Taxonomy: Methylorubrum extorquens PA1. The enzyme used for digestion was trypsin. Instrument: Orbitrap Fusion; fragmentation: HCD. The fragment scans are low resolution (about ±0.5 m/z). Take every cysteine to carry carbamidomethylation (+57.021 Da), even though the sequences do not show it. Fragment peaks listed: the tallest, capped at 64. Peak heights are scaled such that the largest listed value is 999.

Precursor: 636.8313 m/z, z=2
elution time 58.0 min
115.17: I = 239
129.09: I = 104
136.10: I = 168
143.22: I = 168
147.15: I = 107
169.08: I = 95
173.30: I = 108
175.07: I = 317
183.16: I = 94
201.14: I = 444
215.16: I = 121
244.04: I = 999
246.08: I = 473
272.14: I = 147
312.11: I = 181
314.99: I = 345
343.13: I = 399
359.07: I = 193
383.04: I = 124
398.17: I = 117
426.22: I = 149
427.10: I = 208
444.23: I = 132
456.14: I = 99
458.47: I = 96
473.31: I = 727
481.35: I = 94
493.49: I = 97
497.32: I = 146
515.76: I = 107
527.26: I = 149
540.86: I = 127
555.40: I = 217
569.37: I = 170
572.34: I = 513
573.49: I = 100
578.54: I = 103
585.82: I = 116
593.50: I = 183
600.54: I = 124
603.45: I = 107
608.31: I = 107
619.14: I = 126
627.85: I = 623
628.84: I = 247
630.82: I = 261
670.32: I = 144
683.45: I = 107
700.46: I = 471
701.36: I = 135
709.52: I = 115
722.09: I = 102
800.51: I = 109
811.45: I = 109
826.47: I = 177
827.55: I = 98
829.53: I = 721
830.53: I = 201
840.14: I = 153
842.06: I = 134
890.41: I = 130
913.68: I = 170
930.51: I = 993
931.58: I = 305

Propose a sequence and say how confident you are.
(+43.01)-AEVTEQVNLAR
Conf.: 90%
Competing matches: n/a

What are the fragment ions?
b2 at 244.04, y8 at 930.51, y4 at 473.31, y7 at 829.53, parent-H2O++ at 627.85, y5 at 572.34, y2 at 246.08, y6 at 700.46, b3 at 343.13, y1 at 175.07, y8 isotope at 931.58, b1 at 115.17, y7 isotope at 830.53, b4-H2O at 426.22, b4 at 444.23, y7-H2O at 811.45, b7 at 800.51, y5 isotope at 573.49

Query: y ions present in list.
y1, y2, y4, y5, y6, y7 and y8.

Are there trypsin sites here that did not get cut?
Missed sites: 0.

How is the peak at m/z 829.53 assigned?
The peak at m/z 829.53 is the ion y7, which here means the last 7 residues (EQVNLAR), charge 1+.

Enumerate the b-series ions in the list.
b1, b2, b3, b4 and b7.